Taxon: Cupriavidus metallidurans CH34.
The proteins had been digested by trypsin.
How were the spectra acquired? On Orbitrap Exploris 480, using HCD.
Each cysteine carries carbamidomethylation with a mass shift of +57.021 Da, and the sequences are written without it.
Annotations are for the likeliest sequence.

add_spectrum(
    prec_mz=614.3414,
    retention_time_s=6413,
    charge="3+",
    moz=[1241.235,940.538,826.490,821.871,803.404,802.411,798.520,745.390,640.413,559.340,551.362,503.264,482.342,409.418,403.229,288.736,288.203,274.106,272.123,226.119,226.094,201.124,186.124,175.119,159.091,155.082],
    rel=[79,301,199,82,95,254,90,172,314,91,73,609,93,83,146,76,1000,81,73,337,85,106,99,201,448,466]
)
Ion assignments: y4 (503.264); y6 (745.390); y7 (802.411); b4 (482.342); b6 (640.413); b7 (826.490); b8 (940.538); b5-H2O (551.362); PQ internal (226.119); imm W (159.091)
Proposed sequence: RLIVSAWNVGEIPQMK, 90%
Share of listed intensity explained: 50%
Species: Cupriavidus metallidurans
Order not shown by the fragments: R1-V4, S5-A6, E11-I12, P13-K16